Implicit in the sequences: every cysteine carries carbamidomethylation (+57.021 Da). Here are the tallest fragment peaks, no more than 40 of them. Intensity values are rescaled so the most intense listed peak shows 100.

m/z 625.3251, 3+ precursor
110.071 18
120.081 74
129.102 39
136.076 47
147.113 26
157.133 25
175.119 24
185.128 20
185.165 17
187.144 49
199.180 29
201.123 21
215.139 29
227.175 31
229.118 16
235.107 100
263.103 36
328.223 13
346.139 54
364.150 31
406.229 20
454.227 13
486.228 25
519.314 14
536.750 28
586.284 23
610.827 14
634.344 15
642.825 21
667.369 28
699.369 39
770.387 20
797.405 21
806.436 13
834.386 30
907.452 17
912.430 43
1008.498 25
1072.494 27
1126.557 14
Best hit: DFTILIVTHNM[Oxidation]QQAAR (near certain)
Mods: oxidation on M11; Formula: C81H132N24O25S; Monoisotopic mass: 1872.9516 Da; Mass error: +1.0 ppm; Share of listed intensity explained: 72%; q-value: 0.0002
Fragment assignments: 110.071 = H immonium; 120.081 = F immonium; 175.119 = y1; 187.144 = int. TI-28; 199.180 = int. IL-28; 201.123 = int. VT; 215.139 = int. TI; 227.175 = int. IL; 235.107 = a2; 263.103 = b2; 328.223 = int. TIL; 346.139 = b3-18; 364.150 = b3; 454.227 = y8-64^2; 486.228 = y8^2; 536.750 = y9^2; 586.284 = y10^2; 610.827 = y11-64^2; 642.825 = y11^2; 667.369 = y12-64^2; 699.369 = y12^2; 770.387 = b13-18^2; 806.436 = y14^2; 834.386 = y7; 907.452 = y8-64; 1008.498 = y9-64; 1072.494 = y9

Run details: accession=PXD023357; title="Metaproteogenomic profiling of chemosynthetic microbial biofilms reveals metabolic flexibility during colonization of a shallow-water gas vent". Sample details: organism: microbial mat metagenome (Epsilon- and Gammaproteobacteria); material: filamentous microbial biofilm; setting: shallow-water marine gas vent, about 3 m depth; extract: total protein, Laemmli buffer and urea, in-gel trypsin digest; method: label-free nanoLC-MS/MS, C18, Q Exactive HF, data-dependent acquisition. The protease here was trypsin.